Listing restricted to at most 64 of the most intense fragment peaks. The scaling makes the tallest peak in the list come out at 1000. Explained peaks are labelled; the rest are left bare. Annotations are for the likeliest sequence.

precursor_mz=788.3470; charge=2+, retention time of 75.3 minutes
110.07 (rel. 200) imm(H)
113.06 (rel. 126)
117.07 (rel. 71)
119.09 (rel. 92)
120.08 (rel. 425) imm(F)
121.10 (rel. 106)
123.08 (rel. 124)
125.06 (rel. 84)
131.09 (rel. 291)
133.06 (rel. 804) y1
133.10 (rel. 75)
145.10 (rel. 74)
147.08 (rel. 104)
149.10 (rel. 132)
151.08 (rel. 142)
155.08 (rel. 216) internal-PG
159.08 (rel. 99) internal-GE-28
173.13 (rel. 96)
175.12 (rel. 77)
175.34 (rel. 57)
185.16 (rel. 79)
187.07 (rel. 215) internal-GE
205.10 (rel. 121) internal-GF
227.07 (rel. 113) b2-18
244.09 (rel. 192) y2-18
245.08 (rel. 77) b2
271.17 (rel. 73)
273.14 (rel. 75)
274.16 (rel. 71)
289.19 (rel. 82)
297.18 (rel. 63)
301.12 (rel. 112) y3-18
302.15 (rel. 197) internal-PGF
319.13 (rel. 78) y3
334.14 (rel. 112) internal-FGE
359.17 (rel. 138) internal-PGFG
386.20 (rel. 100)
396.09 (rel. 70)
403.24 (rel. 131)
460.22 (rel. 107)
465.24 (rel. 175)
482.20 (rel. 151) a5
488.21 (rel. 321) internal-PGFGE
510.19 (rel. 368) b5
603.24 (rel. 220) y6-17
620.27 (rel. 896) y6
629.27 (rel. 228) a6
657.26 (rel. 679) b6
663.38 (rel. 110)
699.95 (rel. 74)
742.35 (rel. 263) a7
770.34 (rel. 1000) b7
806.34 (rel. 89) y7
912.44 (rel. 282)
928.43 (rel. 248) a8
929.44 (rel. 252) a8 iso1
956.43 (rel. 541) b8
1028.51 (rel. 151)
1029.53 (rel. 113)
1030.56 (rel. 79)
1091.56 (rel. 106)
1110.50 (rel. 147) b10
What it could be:
1. DEAGHFLWPGFGEN - 99%
Backbone bonds with an ion: 8 of 13 | From protein: Phosphoenolpyruvate carboxykinase [GTP], mitochondrial (PCK2, Q16822) | Precursor neutral mass: 1574.679 Da | Order not shown by the fragments: D1-E2, A3-H5, P9-G10, G12-E13

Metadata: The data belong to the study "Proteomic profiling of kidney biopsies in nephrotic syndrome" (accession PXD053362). The biological material was derived from Homo sapiens. Recorded for this sample: material: laser-microdissected kidney biopsy tissue (FFPE); clinical group: idiopathic nephrotic syndrome. Peptides were produced with trypsin as the protease. For these measurements the instrument was Orbitrap Exploris 480 and fragmentation was done by HCD.